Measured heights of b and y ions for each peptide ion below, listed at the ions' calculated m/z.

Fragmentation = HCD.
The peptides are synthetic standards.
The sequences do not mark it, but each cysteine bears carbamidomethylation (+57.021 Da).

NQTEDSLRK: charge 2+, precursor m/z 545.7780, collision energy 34
mz 147.113; int 6; annotation y_1
mz 243.109; int 39; annotation b_2
mz 303.214; int 4; annotation y_2
mz 344.156; int 5; annotation b_3
mz 374.203; int 2; annotation y_6^2
mz 416.298; int 4; annotation y_3
mz 424.727; int 9; annotation y_7^2
mz 488.757; int 6; annotation y_8^2
mz 503.330; int 24; annotation y_4
mz 618.357; int 26; annotation y_5
mz 747.400; int 38; annotation y_6
mz 848.447; int 100; annotation y_7
mz 944.443; int 2; annotation b_8
mz 976.506; int 4; annotation y_8

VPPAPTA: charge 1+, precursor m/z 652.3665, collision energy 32
mz 191.103; int 1; annotation y_2
mz 197.128; int 23; annotation b_2
mz 288.155; int 36; annotation y_3
mz 294.181; int 10; annotation b_3
mz 359.193; int 2; annotation y_4
mz 365.218; int 32; annotation b_4
mz 456.245; int 12; annotation y_5
mz 462.271; int 2; annotation b_5
mz 553.298; int 100; annotation y_6

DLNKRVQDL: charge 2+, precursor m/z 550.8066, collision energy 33
mz 132.102; int 14; annotation y_1
mz 229.118; int 38; annotation b_2
mz 247.129; int 20; annotation y_2
mz 314.182; int 5; annotation b_5^2
mz 343.161; int 6; annotation b_3
mz 363.716; int 2; annotation b_6^2
mz 375.187; int 5; annotation y_3
mz 379.730; int 5; annotation y_6^2
mz 427.746; int 22; annotation b_7^2
mz 436.751; int 60; annotation y_7^2
mz 485.259; int 57; annotation b_8^2
mz 493.293; int 43; annotation y_8^2
mz 627.357; int 26; annotation b_5
mz 630.357; int 39; annotation y_5
mz 726.426; int 12; annotation b_6
mz 758.452; int 46; annotation y_6
mz 854.484; int 19; annotation b_7
mz 872.495; int 100; annotation y_7
mz 969.511; int 6; annotation b_8

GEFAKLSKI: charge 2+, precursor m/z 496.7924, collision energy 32
mz 132.102; int 38; annotation y_1
mz 187.071; int 100; annotation b_2
mz 260.197; int 26; annotation y_2
mz 294.708; int 6; annotation y_5^2
mz 330.226; int 8; annotation y_6^2
mz 334.140; int 50; annotation b_3
mz 347.229; int 38; annotation y_3
mz 403.760; int 70; annotation y_7^2
mz 405.177; int 21; annotation b_4
mz 431.245; int 4; annotation b_8^2
mz 468.282; int 9; annotation y_8^2
mz 533.272; int 7; annotation b_5
mz 588.408; int 44; annotation y_5
mz 646.356; int 33; annotation b_6
mz 659.445; int 67; annotation y_6
mz 733.388; int 30; annotation b_7
mz 806.513; int 71; annotation y_7
mz 861.483; int 16; annotation b_8

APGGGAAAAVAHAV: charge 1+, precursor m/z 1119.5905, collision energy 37
mz 169.097; int 5; annotation b_2
mz 283.140; int 8; annotation b_4
mz 326.182; int 47; annotation y_3
mz 340.162; int 75; annotation b_5
mz 397.219; int 13; annotation y_4
mz 411.199; int 95; annotation b_6
mz 482.236; int 97; annotation b_7
mz 496.288; int 6; annotation y_5
mz 553.273; int 100; annotation b_8
mz 567.325; int 5; annotation y_6
mz 624.310; int 43; annotation b_9
mz 723.378; int 28; annotation b_10
mz 794.416; int 7; annotation b_11
mz 931.474; int 13; annotation b_12

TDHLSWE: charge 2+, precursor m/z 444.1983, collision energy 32
mz 148.060; int 100; annotation y_1
mz 217.082; int 4; annotation b_2
mz 334.140; int 7; annotation y_2
mz 354.141; int 88; annotation b_3
mz 467.225; int 33; annotation b_4
mz 554.257; int 41; annotation b_5
mz 740.336; int 6; annotation b_6

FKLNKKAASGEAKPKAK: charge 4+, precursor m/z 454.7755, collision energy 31
mz 147.113; int 17; annotation y_1
mz 218.150; int 16; annotation y_2
mz 222.152; int 12; annotation y_4^2
mz 276.171; int 24; annotation b_2
mz 286.200; int 3; annotation y_5^2
mz 316.200; int 2; annotation b_5^2
mz 321.719; int 24; annotation y_6^2
mz 346.245; int 5; annotation y_3
mz 380.247; int 16; annotation b_6^2
mz 389.255; int 9; annotation b_3
mz 392.224; int 2; annotation b_11^3
mz 395.903; int 7; annotation y_12^3
mz 414.751; int 5; annotation y_8^2
mz 415.766; int 7; annotation b_7^2
mz 438.602; int 3; annotation y_13^3
mz 443.298; int 100; annotation y_4
mz 451.285; int 7; annotation b_8^2
mz 458.267; int 19; annotation y_9^2
mz 476.616; int 12; annotation y_14^3
mz 493.785; int 17; annotation y_10^2
mz 494.801; int 5; annotation b_9^2
mz 503.298; int 5; annotation b_4
mz 514.310; int 88; annotation y_15^3
mz 523.311; int 5; annotation b_10^2
mz 529.304; int 34; annotation y_11^2
mz 533.651; int 5; annotation b_15^3
mz 557.009; int 43; annotation y_16^3
mz 571.393; int 5; annotation y_5
mz 587.833; int 22; annotation b_11^2
mz 593.351; int 16; annotation y_12^2
mz 623.351; int 17; annotation b_12^2
mz 631.393; int 5; annotation b_5
mz 642.430; int 7; annotation y_6
mz 657.399; int 7; annotation y_13^2
mz 714.420; int 3; annotation y_14^2
mz 770.962; int 3; annotation y_15^2
mz 771.472; int 5; annotation y_7
mz 828.494; int 3; annotation y_8
mz 915.526; int 3; annotation y_9

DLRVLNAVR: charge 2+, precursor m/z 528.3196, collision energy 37
mz 175.119; int 24; annotation y_1
mz 229.118; int 4; annotation b_2
mz 274.187; int 1; annotation y_2
mz 345.224; int 2; annotation y_3
mz 356.211; int 1; annotation b_6^2
mz 385.219; int 3; annotation b_3
mz 414.264; int 3; annotation y_7^2
mz 459.267; int 6; annotation y_4
mz 470.806; int 100; annotation y_8^2
mz 572.352; int 10; annotation y_5
mz 597.372; int 2; annotation b_5
mz 671.420; int 12; annotation y_6
mz 711.415; int 4; annotation b_6
mz 782.452; int 7; annotation b_7
mz 881.520; int 3; annotation b_8

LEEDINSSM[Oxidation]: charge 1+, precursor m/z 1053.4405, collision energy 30
mz 166.053; int 25; annotation y_1
mz 243.134; int 50; annotation b_2
mz 253.085; int 46; annotation y_2
mz 340.117; int 22; annotation y_3
mz 372.177; int 23; annotation b_3
mz 454.160; int 52; annotation y_4
mz 487.203; int 100; annotation b_4
mz 567.244; int 14; annotation y_5
mz 600.288; int 29; annotation b_5
mz 714.330; int 15; annotation b_6
mz 801.362; int 12; annotation b_7

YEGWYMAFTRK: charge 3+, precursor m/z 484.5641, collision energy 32
mz 147.113; int 4; annotation y_1
mz 276.169; int 10; annotation y_4^2
mz 293.113; int 23; annotation b_2
mz 303.214; int 4; annotation y_2
mz 311.687; int 5; annotation y_5^2
mz 350.135; int 9; annotation b_3
mz 377.207; int 6; annotation y_6^2
mz 404.262; int 22; annotation y_3
mz 458.739; int 22; annotation y_7^2
mz 536.214; int 9; annotation b_4
mz 551.330; int 55; annotation y_4
mz 551.779; int 5; annotation y_8^2
mz 580.289; int 26; annotation y_9^2
mz 622.367; int 100; annotation y_5
mz 644.811; int 12; annotation y_10^2
mz 699.277; int 7; annotation b_5
mz 753.408; int 67; annotation y_6
mz 916.471; int 48; annotation y_7

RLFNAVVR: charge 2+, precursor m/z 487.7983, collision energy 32
mz 175.119; int 100; annotation y_1
mz 266.156; int 10; annotation b_4^2
mz 274.187; int 6; annotation y_2
mz 301.674; int 8; annotation b_5^2
mz 444.293; int 7; annotation y_4
mz 531.304; int 18; annotation b_4
mz 558.336; int 13; annotation y_5
mz 602.341; int 55; annotation b_5
mz 701.409; int 74; annotation b_6
mz 705.404; int 52; annotation y_6
mz 800.478; int 44; annotation b_7
mz 818.488; int 57; annotation y_7

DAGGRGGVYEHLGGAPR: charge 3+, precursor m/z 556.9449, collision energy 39
mz 175.119; int 16; annotation y_1
mz 187.071; int 4; annotation b_2
mz 244.093; int 4; annotation b_3
mz 272.172; int 10; annotation y_2
mz 343.209; int 4; annotation y_3
mz 354.201; int 9; annotation y_7^2
mz 400.230; int 11; annotation y_4
mz 417.199; int 2; annotation b_9^2
mz 418.722; int 1; annotation y_8^2
mz 457.252; int 100; annotation y_5
mz 500.254; int 1; annotation y_9^2
mz 550.249; int 13; annotation b_11^2
mz 570.336; int 66; annotation y_6
mz 571.258; int 2; annotation b_7
mz 606.791; int 2; annotation b_12^2
mz 635.302; int 3; annotation b_13^2
mz 663.813; int 2; annotation b_14^2
mz 670.327; int 22; annotation b_8
mz 699.331; int 2; annotation b_15^2
mz 707.395; int 14; annotation y_7
mz 741.882; int 5; annotation y_15^2
mz 833.390; int 21; annotation b_9
mz 836.437; int 5; annotation y_8
mz 962.433; int 60; annotation b_10
mz 999.501; int 2; annotation y_9
mz 1099.492; int 3; annotation b_11

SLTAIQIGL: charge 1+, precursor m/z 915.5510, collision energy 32
mz 132.102; int 4; annotation y_1
mz 189.123; int 21; annotation y_2
mz 201.123; int 18; annotation b_2
mz 302.171; int 35; annotation b_3
mz 302.207; int 5; annotation y_3
mz 373.208; int 100; annotation b_4
mz 430.266; int 12; annotation y_4
mz 486.292; int 54; annotation b_5
mz 614.351; int 39; annotation b_6
mz 727.435; int 18; annotation b_7

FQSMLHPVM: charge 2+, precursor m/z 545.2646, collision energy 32
mz 150.058; int 27; annotation y_1
mz 276.134; int 59; annotation b_2
mz 346.180; int 41; annotation y_3
mz 363.166; int 8; annotation b_3
mz 483.238; int 15; annotation y_4
mz 596.323; int 9; annotation y_5
mz 727.363; int 13; annotation y_6
mz 744.350; int 8; annotation b_6
mz 814.395; int 100; annotation y_7
mz 942.454; int 10; annotation y_8